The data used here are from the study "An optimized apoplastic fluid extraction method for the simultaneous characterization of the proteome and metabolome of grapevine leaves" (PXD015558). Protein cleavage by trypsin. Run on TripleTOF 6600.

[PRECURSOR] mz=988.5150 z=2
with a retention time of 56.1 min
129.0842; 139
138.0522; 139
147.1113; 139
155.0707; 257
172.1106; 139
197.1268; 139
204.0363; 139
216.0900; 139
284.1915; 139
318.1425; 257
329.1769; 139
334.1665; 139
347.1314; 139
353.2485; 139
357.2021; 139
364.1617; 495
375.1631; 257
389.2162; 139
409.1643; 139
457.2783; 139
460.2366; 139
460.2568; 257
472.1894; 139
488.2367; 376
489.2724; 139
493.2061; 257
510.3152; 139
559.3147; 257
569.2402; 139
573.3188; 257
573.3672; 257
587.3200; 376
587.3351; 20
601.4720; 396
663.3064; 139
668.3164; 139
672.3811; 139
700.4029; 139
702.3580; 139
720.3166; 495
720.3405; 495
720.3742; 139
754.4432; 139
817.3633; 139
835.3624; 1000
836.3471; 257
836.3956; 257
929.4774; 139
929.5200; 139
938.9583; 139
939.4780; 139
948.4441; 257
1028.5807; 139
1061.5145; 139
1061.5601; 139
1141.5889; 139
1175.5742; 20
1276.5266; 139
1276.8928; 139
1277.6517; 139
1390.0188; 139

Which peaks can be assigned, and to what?
y1 147.11, y3 364.16, y4 493.21, y6 663.31, y7 720.34, y8 835.36, y9 948.44, y10 1061.51, y11 1175.57, y18(2+) 938.96, b2 197.13, b6 587.32, b7 700.40, b10 1028.58, y3-17 347.13, y8-18 817.36, a6 559.31, int(GLI) 284.19, int(PGY) 318.14, int(ITN) 329.18, int(PGYG) 375.16

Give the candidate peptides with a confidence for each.
  VPGYGLITNIIN[Deamidated]GGIEC[Carbamidomethyl]GK 99%

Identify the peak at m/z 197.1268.
m/z 197.1268 is identified as b2, representing the first 2 residues (VP), charge 1+.

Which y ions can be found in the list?
y1, y3, y4, y6, y7, y8, y9, y10, y11 and y18.

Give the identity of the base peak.
The peak at m/z 835.3624 is y8: the last 8 residues (NGGIECGK), charge 1+.

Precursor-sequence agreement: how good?
Error in ppm: +3.5 (calculated m/z 988.5115).